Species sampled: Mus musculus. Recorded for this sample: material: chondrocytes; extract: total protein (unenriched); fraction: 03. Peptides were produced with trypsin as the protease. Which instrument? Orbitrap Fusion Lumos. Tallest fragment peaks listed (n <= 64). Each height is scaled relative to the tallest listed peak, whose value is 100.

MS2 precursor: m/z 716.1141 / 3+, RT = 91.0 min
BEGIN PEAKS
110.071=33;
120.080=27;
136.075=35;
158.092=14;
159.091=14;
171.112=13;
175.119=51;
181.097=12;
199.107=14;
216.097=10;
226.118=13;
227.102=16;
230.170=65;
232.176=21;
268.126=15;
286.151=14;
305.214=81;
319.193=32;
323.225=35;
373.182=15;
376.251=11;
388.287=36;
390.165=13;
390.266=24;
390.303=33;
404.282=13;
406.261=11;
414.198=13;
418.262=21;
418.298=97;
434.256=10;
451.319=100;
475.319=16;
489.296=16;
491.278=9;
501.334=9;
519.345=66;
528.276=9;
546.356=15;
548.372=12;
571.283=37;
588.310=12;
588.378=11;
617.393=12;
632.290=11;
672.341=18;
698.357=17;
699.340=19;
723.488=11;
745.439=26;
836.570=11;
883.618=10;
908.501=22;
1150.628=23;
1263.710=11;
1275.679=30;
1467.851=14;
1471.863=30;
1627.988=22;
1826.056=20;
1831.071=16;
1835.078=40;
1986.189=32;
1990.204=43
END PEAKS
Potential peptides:
#1 [+304.2071]-LTPEYLELK[+304.2071]K[+304.2071] | 0.99
Precursor mass error: -1.2 ppm | Intensity explained: 36% | Bond coverage: 7 of 9 | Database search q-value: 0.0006 | Protein: Erlin-1 (Erlin1, Q91X78) | Taxon: Mus musculus | Residues whose order the peaks leave open: P3-E4, L6-E7
Peak assignments:
- y1, 451.32
- y2, 883.62
- y8, 1627.99
- b1, 418.30
- b2, 519.35
- b4, 745.44
- b5, 908.50
- b7, 1150.63
- b8, 1263.71
- b2-H2O, 501.33
- a1, 390.30
- internal PEY, 390.17
- internal PEYLE, 632.29
- immonium Y, 136.08
- whole tag, 305.21